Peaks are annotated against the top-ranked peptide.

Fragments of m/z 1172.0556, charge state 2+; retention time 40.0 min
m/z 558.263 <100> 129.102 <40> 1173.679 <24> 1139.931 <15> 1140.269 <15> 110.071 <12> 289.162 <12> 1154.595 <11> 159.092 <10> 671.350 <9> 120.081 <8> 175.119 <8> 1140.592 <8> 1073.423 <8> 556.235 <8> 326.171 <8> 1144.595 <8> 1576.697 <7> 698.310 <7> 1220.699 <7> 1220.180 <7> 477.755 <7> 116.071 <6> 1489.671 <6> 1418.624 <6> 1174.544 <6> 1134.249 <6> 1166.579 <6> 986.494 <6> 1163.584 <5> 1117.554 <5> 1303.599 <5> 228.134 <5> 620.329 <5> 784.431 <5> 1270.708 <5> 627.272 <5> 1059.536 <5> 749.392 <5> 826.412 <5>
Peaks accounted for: 175.119: y1 | 228.134: b2 | 289.162: y2 | 326.171: internal PLD | 558.263: y5 | 671.350: y6 | 784.431: y7 | 986.494: y9 | 1174.544: y11 | 1303.599: y12 | 1418.624: y13 | 1489.671: y14 | 1576.697: y15
Rank 1: LNTPLDLSADEGMSDLIPGDNR
ID confidence: 0.90
Also possible: none in contention
Chemical formula: C97H159N27O38S
Monoisotopic mass: 2342.1060 Da
Bond coverage: 12 of 21
Protein match: Carboxyl transferase (Amuc_0201, B2UM96)
Location: 261-282
Observed mass: 2342.097 Da

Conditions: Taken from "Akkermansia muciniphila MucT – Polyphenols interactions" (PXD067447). Derived from Akkermansia muciniphila ATCC BAA-835. Conditions of this sample: strain: MucT (ATCC BAA-835); material: cells; medium: basal medium; treatment: vehicle control; time: 21 h. Protease used: trypsin. Fragmentation: HCD; instrument: Orbitrap Exploris 480.